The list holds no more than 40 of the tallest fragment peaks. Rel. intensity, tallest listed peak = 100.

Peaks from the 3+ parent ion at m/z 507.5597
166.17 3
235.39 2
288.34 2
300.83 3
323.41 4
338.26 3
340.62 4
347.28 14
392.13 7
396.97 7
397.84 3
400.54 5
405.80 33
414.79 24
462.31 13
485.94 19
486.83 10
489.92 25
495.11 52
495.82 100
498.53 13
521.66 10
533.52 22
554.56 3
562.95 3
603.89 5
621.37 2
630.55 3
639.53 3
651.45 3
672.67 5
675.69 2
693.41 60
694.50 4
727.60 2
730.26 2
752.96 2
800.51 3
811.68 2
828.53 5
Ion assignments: 347.28 is y6(2+); 405.80 is b8-H2O(2+); 414.79 is b8(2+); 462.31 is y4; 485.94 is b9-H2O(2+); 495.11 is b9(2+); 498.53 is y9(2+); 533.52 is y5; 639.53 is b12(2+); 693.41 is y6; 694.50 is y6 M+1; 727.60 is b7; 828.53 is b8
Assignment: GAHIM[+15.9949]NSTC[+57.0215]AAM[+15.9949]PK
Conf.: 0.90
Formula: C60H101N19O21S3; Precursor mass error: -0.6 ppm; Explained intensity: 54%; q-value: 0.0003; Protein: Centriolar coiled-coil protein of 110 kDa (CCP110, O43303); Protein positions: 490-503; Organism: Homo sapiens; Neutral mass: 1519.657 Da; Order taken from the database: G1-M5, N6-S7, A11-M12, P13-K14

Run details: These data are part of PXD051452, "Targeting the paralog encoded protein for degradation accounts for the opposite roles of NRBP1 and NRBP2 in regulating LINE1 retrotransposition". Sample origin: Homo sapiens. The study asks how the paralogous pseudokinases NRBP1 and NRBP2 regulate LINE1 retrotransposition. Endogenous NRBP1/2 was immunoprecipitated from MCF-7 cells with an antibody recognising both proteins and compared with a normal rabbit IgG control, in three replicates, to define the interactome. Experimental condition: strain: MCF-7; material: cells; extract: immunoprecipitate, in-gel trypsin digest. Digestion was done with trypsin. Fragment masses are of low resolution, good to about 0.5 m/z.